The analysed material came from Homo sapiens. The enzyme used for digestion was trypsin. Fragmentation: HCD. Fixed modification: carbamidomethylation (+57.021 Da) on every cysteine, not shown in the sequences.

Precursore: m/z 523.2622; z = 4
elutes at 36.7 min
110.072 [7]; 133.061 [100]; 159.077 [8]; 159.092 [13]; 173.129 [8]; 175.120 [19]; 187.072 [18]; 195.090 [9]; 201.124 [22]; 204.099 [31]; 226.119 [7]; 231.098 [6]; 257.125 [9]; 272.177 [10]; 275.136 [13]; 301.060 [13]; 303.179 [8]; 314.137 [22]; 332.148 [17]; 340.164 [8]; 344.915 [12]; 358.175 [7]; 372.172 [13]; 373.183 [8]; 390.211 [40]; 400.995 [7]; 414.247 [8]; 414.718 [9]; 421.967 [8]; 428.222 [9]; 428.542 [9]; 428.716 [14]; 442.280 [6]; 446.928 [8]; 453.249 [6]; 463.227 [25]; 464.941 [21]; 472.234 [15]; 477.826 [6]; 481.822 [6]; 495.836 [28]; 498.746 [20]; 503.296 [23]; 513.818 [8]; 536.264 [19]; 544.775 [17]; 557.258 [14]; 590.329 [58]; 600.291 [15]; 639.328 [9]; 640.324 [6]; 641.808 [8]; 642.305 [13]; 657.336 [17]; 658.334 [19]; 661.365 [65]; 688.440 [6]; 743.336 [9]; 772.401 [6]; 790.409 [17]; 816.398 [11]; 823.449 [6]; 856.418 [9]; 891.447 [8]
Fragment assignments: imm(H) (110.07), SA internal (159.08), imm(W) (159.09), LS-CO internal (173.13), y1 (175.12), b2 (195.09), LS internal (201.12), PQ internal (226.12), TE internal (231.10), AGQ internal (257.13), y2 (303.18), b3-H2O (314.14), b3 (332.15), AGQT internal (358.18), b6^2 (372.17), y3-NH3 (373.18), y3 (390.21), b7^2 (428.72), b8-H2O^2 (463.23), b8^2 (472.23), b9-H2O^2 (498.75), y4 (503.30), b10^2 (536.26), b5 (557.26), y5 (590.33), b11^2 (600.29), b12-H2O^2 (641.81), b12-NH3^2 (642.31), y6 (661.37), b6 (743.34), y7-H2O (772.40), y7 (790.41), b7 (856.42)
Proposed peptide: HGHPQWLSAGQTEASLSQR (confidence 99%)
Modified residues: none | Formula: C89H136N30O29 | Monoisotopic mass: 2089.0089 Da | Backbone bonds with an ion: 15 of 18 | Organism: Homo sapiens | Observed mass: 2089.020 Da | Residues the ladder does not order: H1-G2, P4-Q5, A9-G10